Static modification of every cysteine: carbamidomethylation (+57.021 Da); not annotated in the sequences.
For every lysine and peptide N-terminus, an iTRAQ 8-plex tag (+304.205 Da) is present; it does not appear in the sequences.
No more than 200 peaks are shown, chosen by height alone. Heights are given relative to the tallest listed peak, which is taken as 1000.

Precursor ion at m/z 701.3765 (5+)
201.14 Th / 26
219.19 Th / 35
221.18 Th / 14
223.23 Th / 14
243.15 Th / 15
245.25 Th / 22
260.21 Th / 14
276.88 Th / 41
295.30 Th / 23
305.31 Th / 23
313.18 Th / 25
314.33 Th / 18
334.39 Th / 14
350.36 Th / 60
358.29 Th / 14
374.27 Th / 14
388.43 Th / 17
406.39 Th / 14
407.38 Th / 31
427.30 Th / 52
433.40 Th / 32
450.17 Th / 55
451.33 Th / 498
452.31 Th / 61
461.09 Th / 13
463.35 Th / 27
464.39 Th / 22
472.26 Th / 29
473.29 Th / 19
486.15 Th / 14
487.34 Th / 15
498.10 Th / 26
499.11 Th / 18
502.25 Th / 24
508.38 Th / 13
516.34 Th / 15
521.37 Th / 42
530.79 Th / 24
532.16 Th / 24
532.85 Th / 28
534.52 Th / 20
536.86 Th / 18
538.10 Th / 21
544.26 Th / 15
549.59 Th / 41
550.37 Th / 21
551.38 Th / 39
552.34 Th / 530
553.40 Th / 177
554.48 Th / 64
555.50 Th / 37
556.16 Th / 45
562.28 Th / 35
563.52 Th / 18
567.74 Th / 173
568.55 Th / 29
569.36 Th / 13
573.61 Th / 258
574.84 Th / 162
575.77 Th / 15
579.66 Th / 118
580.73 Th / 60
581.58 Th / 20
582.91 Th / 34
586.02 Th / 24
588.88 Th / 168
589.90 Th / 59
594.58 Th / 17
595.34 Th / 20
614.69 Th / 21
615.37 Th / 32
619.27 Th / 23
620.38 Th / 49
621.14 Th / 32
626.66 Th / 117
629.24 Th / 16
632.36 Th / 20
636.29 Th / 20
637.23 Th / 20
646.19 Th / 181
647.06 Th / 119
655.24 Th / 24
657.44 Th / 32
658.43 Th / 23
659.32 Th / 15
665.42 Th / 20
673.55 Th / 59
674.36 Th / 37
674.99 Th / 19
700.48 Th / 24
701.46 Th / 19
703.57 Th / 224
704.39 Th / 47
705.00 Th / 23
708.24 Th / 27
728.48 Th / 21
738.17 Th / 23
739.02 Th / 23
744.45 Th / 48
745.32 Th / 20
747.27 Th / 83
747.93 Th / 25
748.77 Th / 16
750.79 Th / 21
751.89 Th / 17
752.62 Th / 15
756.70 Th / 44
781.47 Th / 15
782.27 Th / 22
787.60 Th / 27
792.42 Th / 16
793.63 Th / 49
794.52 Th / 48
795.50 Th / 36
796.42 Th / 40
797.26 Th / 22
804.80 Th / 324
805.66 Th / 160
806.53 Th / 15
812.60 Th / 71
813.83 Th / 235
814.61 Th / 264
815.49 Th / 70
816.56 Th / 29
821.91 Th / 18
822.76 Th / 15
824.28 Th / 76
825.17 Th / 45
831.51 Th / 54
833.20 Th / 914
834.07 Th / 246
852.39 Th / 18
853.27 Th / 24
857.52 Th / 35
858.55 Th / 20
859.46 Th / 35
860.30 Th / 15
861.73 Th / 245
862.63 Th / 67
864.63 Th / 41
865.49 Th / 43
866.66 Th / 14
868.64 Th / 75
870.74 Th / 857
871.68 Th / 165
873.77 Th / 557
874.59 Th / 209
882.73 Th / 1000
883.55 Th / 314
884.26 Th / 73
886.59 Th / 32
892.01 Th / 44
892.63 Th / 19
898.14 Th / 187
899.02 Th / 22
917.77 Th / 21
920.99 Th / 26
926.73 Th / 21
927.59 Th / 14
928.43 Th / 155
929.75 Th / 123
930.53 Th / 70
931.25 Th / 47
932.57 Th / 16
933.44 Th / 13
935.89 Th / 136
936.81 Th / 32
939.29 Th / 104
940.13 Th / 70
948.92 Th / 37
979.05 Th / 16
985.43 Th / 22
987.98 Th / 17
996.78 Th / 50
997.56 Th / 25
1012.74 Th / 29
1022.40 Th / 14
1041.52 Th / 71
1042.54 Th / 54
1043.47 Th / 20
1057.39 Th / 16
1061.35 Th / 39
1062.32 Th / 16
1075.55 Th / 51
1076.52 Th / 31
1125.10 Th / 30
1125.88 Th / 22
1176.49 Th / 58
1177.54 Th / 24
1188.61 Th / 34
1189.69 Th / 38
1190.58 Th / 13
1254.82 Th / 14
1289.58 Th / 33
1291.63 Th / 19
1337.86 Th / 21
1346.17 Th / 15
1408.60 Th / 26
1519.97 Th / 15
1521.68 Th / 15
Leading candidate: TFFILHDINSDGVLDEQELEALFTK
Confidence: 0.98
Not ruled out: none
Molecular formula: C146[13C]14H248N36[15N]2O49
Precursor error: -0.9 ppm
Backbone bonds with an ion: 12 of 24
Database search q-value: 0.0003
Protein match: Nucleobindin-1 (Nucb1, Q63083)
Residues: 246-270
Residues whose order the peaks leave open: T1-I8, D15-Q17, E18-E20, L22-F23
Fragment annotation:
* 451.33 = y1 +K
* 552.34 = y2 +T
* 812.60 = y4 +LF
* 883.55 = y5 +A
* 813.83 = y11++
* 870.74 = y12++ +L
* 646.19 = b8++
* 703.57 = b9++ +N
* 747.27 = b10++ +S
* 804.80 = b11++ +D
* 833.20 = b12++ +G
* 882.73 = b13++ +V
* 939.29 = b14++ +L
* 1125.10 = b17++ +DEQ
* 873.77 = b13-H2O++
* 452.31 = y1 isotope

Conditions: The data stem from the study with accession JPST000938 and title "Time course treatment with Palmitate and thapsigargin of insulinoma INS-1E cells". Source organism: Rattus rattus. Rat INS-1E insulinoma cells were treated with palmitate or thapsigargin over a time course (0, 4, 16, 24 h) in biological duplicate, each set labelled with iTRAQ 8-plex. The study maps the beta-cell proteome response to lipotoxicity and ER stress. Sample conditions: material: INS-1E insulinoma cells; strain: INS-1E. Cleavage enzyme: trypsin. Which instrument and fragmentation? LTQ Orbitrap Velos and CID. Fragment m/z values are accurate only to about 0.5.